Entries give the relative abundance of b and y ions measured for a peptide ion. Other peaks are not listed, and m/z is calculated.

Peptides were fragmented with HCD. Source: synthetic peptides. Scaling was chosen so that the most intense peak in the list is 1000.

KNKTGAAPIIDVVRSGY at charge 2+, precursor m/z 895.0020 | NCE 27
	243.15 [200] b2+
	371.24 [200] b3+
	472.29 [100] b4+
	482.24 [50] y4+
	600.35 [150] b6+
	671.38 [550] b7+
	680.37 [250] y6+
	732.44 [100] b14++
	773.93 [350] y15++
	795.40 [100] y7+
	830.95 [350] y16++
	908.48 [100] y8+
	1109.63 [100] b11+
	1118.62 [1000] y10+
	1189.66 [300] y11+
	1260.69 [100] y12+
	1317.72 [350] y13+
	1418.76 [350] y14+
	1546.86 [50] y15+

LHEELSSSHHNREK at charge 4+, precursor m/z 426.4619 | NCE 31
	147.11 [30] y1+
	251.15 [420] b2+
	332.17 [30] y8+++
	342.18 [110] y5++
	355.18 [20] b6++
	361.18 [60] y9+++
	380.19 [300] b3+
	410.71 [250] y6++
	432.26 [20] y3+
	454.23 [220] y7++
	497.74 [580] y8++
	509.24 [630] b4+
	530.59 [20] y13+++
	541.26 [1000] y9++
	546.30 [170] y4+
	597.80 [60] y10++
	622.32 [120] b5+
	683.36 [330] y5+
	820.42 [20] y6+

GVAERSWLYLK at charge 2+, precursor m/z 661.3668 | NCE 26
	147.11 [460] y1+
	157.10 [40] b2+
	228.13 [30] b3+
	260.20 [450] y2+
	423.26 [300] y3+
	450.24 [100] b8++
	483.28 [90] y7++
	513.28 [40] b5+
	531.77 [210] b9++
	536.34 [60] y4+
	583.32 [110] y9++
	588.31 [50] b10++
	786.39 [110] b7+
	809.46 [40] y6+
	899.47 [610] b8+
	965.56 [30] y7+
	1062.54 [1000] b9+
	1165.64 [80] y9+
	1175.62 [690] b10+

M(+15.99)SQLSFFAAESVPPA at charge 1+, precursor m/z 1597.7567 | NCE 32
	187.11 [160] y2+
	235.07 [120] b2+
	284.16 [640] y3+
	363.13 [1000] b3+
	476.22 [530] b4+
	563.25 [140] b5+
	710.32 [200] b6+
	857.39 [140] b7+
	928.42 [200] b8+

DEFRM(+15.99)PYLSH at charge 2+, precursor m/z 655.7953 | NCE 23
	156.08 [1000] y1+
	243.11 [750] y2+
	245.08 [40] b2+
	356.19 [140] y3+
	478.20 [50] b7++
	519.26 [20] y4+
	533.76 [430] y8++
	534.74 [40] b8++
	548.25 [60] b4+
	578.26 [60] b9++
	598.28 [330] y9++
	616.31 [160] y5+
	695.28 [150] b5+
	763.34 [30] y6+
	919.45 [20] y7+
	955.40 [150] b7+
	1066.51 [20] y8+
	1068.48 [580] b8+
	1155.51 [650] b9+

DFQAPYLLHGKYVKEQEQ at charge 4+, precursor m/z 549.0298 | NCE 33
	147.08 [1000] y1+
	263.10 [240] b2+
	391.16 [60] b3+
	491.27 [30] y12+++
	526.27 [20] y8++
	554.79 [30] y9++
	577.97 [350] y14+++
	601.65 [40] y15+++
	623.31 [130] y10++
	635.83 [50] b11++
	644.34 [40] y16+++
	661.32 [60] y5+
	736.40 [150] y12++
	760.38 [40] y6+
	817.93 [150] y13++
	866.46 [180] y14++
	895.47 [40] b15++
	923.45 [40] y7+
	1108.56 [30] y9+

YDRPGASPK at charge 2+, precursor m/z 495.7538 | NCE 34
	147.11 [230] y1+
	244.17 [630] y2+
	331.20 [50] y3+
	356.71 [180] y7++
	374.17 [50] b7++
	435.20 [210] b3+
	556.31 [90] y6+
	660.31 [240] b6+
	747.34 [1000] b7+
	827.44 [70] y8+

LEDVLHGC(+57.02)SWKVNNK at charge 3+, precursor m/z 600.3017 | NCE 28
	147.11 [57] y1+
	243.13 [358] b2+
	261.16 [38] y2+
	358.16 [226] b3+
	375.20 [76] y3+
	457.23 [76] b4+
	474.27 [76] y4+
	546.77 [170] y9++
	570.31 [38] b5+
	602.36 [57] y5+
	615.30 [434] y10++
	663.32 [57] b11++
	671.84 [358] y11++
	707.37 [38] b6+
	712.85 [19] b12++
	721.37 [170] y12++
	769.87 [76] b13++
	778.89 [1000] y13++
	788.44 [19] y6+
	826.90 [19] b14++
	843.41 [509] y14++
	1035.50 [38] y8+
	1092.53 [94] y9+

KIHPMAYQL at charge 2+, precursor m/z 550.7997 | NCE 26
	132.10 [210] y1+
	242.19 [40] b2+
	260.16 [210] y2+
	339.69 [50] b6++
	379.25 [970] b3+
	421.22 [230] b7++
	423.22 [80] y3+
	485.25 [1000] b8++
	494.26 [30] y4+
	607.34 [130] b5+
	678.38 [400] b6+
	722.35 [550] y6+
	841.44 [800] b7+
	859.41 [70] y7+
	969.50 [310] b8+